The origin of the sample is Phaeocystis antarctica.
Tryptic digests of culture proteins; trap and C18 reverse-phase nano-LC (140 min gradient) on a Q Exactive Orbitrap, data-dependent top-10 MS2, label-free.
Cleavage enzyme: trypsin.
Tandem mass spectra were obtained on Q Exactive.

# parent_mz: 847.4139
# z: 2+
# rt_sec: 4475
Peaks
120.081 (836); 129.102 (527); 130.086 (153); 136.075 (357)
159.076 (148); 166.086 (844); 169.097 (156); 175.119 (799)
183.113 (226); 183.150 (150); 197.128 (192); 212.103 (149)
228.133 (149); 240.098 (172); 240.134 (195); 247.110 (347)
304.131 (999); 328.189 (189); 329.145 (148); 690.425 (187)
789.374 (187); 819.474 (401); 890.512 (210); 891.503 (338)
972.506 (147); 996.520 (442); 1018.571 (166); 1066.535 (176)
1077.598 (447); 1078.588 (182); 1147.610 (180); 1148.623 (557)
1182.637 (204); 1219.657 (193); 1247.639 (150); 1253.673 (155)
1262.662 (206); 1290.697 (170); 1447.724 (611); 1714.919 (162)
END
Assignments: 175.119 -> y1; 690.425 -> y6; 819.474 -> y7; 890.512 -> y8; 1018.571 -> y9; 1147.610 -> y10; 1447.724 -> y13; 247.110 -> b2; 304.131 -> b3; 789.374 -> y14-NH3^2; 183.113 -> b2-CH4SO; 240.134 -> b3-CH4SO; 329.145 -> int(EQA); 120.081 -> Imm-F
Assignment: VM[Oxidation]GENEQAEAFALLR
Reliability: 0.99
Alternatives: -
Modifications: oxidation on M2 | Calculated monoisotopic mass: 1692.8141 Da | Precursor error: -0.5 ppm | Matched intensity: 45% | Bond coverage: 8 of 14 | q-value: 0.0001 | Source protein: Tim44-like domain-containing protein (PANT1444_LOCUS4196, A0A7S0HDP5) | Species: Phaeocystis antarctica | Residues the ladder does not order: V1-M2, E4-N5, A10-L14